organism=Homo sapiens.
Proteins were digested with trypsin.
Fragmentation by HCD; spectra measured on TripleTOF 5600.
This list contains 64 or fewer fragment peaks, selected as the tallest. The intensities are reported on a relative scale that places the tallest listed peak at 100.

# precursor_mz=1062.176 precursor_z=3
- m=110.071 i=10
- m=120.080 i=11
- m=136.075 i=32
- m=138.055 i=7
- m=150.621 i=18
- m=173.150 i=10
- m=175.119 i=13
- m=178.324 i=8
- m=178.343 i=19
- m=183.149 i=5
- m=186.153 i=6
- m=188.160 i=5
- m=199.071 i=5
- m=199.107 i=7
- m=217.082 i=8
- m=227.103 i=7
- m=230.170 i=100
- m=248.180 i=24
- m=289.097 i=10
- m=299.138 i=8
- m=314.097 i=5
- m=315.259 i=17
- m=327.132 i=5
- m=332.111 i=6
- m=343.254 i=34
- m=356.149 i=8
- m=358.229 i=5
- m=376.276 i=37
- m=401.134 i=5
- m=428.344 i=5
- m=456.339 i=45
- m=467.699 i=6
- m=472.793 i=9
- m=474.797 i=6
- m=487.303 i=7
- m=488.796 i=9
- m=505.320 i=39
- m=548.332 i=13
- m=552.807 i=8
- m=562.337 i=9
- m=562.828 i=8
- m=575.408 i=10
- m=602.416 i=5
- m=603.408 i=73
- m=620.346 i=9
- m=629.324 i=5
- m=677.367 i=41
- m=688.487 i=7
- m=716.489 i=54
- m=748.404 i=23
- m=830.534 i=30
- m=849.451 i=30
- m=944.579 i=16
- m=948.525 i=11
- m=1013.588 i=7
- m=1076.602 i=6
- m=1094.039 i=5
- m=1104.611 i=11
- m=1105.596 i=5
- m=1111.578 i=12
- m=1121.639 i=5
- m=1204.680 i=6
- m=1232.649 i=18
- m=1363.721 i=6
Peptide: [TMT6plex]-ILFINNC[Carbamidomethyl]QMTDDSEYYVTAGDEK[TMT6plex] [99%]
Modifications: a TMT 6/10/11-plex tag on the N-terminus, carbamidomethylation on C7 and a TMT 6/10/11-plex tag on K23
Formula: C133[13C]8H216N30[15N]2O47S2
Theoretical neutral mass: 3183.5146 Da
Bond coverage: 15 of 22
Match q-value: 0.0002
Protein match: Myosin-binding protein C, slow-type (MYBPC1, Q00872)
Position in protein: 308-330
Protein's organism: Homo sapiens
Stretches of unproven order: Q8-Y15
Explained peaks:
- m=110.071 i=10 = unknown
- m=120.080 i=11 = imm F
- m=136.075 i=32 = imm Y
- m=138.055 i=7 = unknown
- m=150.621 i=18 = unknown
- m=173.150 i=10 = unknown
- m=175.119 i=13 = unknown
- m=178.324 i=8 = unknown
- m=178.343 i=19 = unknown
- m=183.149 i=5 = unknown
- m=186.153 i=6 = unknown
- m=188.160 i=5 = unknown
- m=199.071 i=5 = internal TD-H2O
- m=199.107 i=7 = unknown
- m=217.082 i=8 = internal TD
- m=227.103 i=7 = unknown
- m=230.170 i=100 = whole tag
- m=248.180 i=24 = unknown
- m=289.097 i=10 = internal C[Carbamidomethyl]Q
- m=299.138 i=8 = internal YY-CO
- m=314.097 i=5 = internal TDD-H2O
- m=315.259 i=17 = a1
- m=327.132 i=5 = internal YY
- m=332.111 i=6 = internal TDD
- m=343.254 i=34 = b1
- m=356.149 i=8 = unknown
- m=358.229 i=5 = unknown
- m=376.276 i=37 = y1
- m=401.134 i=5 = unknown
- m=428.344 i=5 = a2
- m=456.339 i=45 = b2
- m=467.699 i=6 = unknown
- m=472.793 i=9 = unknown
- m=474.797 i=6 = unknown
- m=487.303 i=7 = y2-H2O
- m=488.796 i=9 = unknown
- m=505.320 i=39 = y2
- m=548.332 i=13 = unknown
- m=552.807 i=8 = unknown
- m=562.337 i=9 = unknown
- m=562.828 i=8 = unknown
- m=575.408 i=10 = a3
- m=602.416 i=5 = unknown
- m=603.408 i=73 = b3
- m=620.346 i=9 = y3
- m=629.324 i=5 = unknown
- m=677.367 i=41 = y4
- m=688.487 i=7 = unknown
- m=716.489 i=54 = b4
- m=748.404 i=23 = y5
- m=830.534 i=30 = b5
- m=849.451 i=30 = y6
- m=944.579 i=16 = b6
- m=948.525 i=11 = y7
- m=1013.588 i=7 = unknown
- m=1076.602 i=6 = unknown
- m=1094.039 i=5 = unknown
- m=1104.611 i=11 = b7
- m=1105.596 i=5 = unknown
- m=1111.578 i=12 = y8
- m=1121.639 i=5 = unknown
- m=1204.680 i=6 = unknown
- m=1232.649 i=18 = unknown
- m=1363.721 i=6 = unknown